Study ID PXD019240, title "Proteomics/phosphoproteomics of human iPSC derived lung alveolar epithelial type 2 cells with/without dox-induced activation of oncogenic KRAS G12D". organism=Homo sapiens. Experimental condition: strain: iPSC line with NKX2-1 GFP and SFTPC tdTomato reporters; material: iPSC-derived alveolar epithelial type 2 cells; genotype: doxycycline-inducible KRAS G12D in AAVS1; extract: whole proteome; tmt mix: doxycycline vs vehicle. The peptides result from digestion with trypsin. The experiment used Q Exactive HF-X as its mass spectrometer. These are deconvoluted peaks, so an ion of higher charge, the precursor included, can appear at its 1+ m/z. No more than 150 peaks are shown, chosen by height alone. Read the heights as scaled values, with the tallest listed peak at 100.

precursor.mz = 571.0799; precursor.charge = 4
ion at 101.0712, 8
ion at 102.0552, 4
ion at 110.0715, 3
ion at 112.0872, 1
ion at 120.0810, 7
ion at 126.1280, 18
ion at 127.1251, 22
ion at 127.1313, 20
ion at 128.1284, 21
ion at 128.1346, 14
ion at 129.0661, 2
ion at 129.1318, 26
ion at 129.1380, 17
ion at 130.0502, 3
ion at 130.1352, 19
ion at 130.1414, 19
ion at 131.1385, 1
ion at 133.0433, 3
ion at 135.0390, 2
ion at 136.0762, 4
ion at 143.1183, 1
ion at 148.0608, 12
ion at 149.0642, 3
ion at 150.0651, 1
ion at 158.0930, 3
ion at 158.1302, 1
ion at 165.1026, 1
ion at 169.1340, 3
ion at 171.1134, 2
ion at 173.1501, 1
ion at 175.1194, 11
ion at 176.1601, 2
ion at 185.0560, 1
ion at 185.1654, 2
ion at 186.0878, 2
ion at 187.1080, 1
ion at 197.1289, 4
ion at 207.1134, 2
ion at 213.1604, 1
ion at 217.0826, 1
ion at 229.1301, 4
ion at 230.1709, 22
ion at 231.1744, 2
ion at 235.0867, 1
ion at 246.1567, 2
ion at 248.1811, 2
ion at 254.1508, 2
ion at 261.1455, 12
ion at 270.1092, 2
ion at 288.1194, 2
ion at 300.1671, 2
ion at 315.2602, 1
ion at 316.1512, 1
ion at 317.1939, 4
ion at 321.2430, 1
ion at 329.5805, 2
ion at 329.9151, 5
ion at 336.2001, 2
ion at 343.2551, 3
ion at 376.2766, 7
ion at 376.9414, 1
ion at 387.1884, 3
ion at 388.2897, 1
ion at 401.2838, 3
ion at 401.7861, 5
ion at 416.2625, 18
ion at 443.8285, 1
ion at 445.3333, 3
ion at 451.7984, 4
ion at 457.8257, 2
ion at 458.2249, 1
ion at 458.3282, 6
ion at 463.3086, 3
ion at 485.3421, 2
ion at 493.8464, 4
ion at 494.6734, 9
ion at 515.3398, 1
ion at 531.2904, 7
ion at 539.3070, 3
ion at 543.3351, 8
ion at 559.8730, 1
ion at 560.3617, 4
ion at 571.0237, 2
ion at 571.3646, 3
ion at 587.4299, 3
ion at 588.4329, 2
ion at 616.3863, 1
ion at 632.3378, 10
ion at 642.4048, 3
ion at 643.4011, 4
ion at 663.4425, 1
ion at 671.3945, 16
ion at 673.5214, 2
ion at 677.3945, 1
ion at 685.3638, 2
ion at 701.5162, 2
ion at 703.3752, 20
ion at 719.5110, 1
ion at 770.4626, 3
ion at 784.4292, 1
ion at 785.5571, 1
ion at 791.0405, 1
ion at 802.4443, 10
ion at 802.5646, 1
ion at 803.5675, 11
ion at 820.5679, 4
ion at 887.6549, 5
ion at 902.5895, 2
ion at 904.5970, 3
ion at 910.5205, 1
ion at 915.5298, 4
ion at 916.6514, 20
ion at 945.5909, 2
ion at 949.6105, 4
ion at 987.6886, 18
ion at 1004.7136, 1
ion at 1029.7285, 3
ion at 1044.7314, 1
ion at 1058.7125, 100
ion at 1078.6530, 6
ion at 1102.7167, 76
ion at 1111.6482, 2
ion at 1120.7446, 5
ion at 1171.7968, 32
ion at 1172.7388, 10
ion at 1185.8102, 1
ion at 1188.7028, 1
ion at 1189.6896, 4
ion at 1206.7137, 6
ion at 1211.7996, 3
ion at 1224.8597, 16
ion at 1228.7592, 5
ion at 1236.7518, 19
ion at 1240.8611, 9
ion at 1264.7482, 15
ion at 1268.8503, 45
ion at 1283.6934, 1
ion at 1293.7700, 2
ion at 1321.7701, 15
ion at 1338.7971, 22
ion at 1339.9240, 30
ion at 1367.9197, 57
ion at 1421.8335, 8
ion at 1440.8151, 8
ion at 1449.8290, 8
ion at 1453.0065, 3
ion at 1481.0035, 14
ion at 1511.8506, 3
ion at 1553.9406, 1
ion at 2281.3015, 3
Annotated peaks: y(1) at 376.2766; y(2) at 463.3086; y(3) at 820.5679; y(4) at 949.6105; y(5) at 1078.6530; y(6) at 1206.7137; y(7)++ at 677.3945; y(8) at 1440.8151; y(9) at 1511.8506; b(1) at 343.2551; b(3) at 543.3351; b(4) at 671.3945; b(5) at 770.4626; y(3)-H2O at 802.5646; y(3)-H2O++ at 401.7861; y(6)-H2O at 1188.7028; y(6)-NH3 at 1189.6896; b(7)-H2O at 910.5205; a(1) at 315.2602; a(3) at 515.3398; a(4) at 643.4011; precursor at 2281.3015; immonium Q at 101.0712; immonium E at 102.0552; immonium F at 120.0810; intact tag at 230.1709; reporter at 126.1280; reporter at 127.1251; reporter at 127.1313; reporter at 128.1284; reporter at 128.1346; reporter at 129.1318; reporter at 129.1380; reporter at 130.1352; reporter at 130.1414; reporter at 131.1385; intact tag 13C at 231.1744
First choice: [+229.1629]-IAEQVASFQEEK[+229.1629]SK[+229.1629] 0.90
Modified residues: a TMT 6/10/11-plex tag on the N-terminus, a TMT 6/10/11-plex tag on K12 and a TMT 6/10/11-plex tag on K14
Chemical formula: C93[13C]12H172N21[15N]3O31
Calculated monoisotopic mass: 2280.2934 Da
Cleavages seen: 12 of 13
Protein's organism: Homo sapiens
Measured neutral mass: 2280.290 Da
Residues the ladder does not order: A2-E3